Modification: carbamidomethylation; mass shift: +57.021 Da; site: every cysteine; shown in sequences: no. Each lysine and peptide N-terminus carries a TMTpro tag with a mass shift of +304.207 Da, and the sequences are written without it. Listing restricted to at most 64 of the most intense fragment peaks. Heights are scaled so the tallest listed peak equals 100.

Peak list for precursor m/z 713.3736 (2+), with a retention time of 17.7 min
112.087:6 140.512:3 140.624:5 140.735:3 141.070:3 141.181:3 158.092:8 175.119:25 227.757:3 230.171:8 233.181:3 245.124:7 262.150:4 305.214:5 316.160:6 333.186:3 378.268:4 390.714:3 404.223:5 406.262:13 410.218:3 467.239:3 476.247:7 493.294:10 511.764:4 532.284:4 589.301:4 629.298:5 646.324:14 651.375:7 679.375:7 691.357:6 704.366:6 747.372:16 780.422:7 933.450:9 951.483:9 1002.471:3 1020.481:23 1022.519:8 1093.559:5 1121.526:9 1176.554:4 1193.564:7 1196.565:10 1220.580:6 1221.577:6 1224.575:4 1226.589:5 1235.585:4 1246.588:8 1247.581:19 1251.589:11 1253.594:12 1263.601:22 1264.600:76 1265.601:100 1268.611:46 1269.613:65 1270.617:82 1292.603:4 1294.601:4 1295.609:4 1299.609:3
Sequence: TSWTGGGAAASR (prob. 99%)
Mods: only the fixed ones | Theoretical neutral mass: 1424.7333 Da | Precursor mass error: -0.4 ppm | Bond coverage: 11 of 11 | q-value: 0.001 | Protein: Protease 1 (P15636) | Residues: 437-448 | Measured neutral mass: 1424.733 Da | Peptide ends: one end was not made by the enzyme | Residues the ladder does not order: none
Peak labels:
112.087: immonium R-NH3
158.092: y1-NH3
175.119: y1
245.124: y2-NH3
262.150: y2
305.214: tag ion
316.160: y3-NH3
333.186: y3
378.268: a1
404.223: y4
406.262: b1
493.294: b2
532.284: y6
589.301: y7
629.298: y8-NH3
646.324: y8
651.375: a3
679.375: b3
704.366: parent-H2O++
747.372: y9
780.422: b4
933.450: y10
951.483: b7
1002.471: y11-H2O
1020.481: y11
1022.519: b8
1093.559: b9

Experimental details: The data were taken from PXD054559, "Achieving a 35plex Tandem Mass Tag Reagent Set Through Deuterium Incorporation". The sample analysed here came from Homo sapiens. Conditions of this sample: material: cells. Proteolysis: trypsin. Tandem mass spectra were obtained by HCD.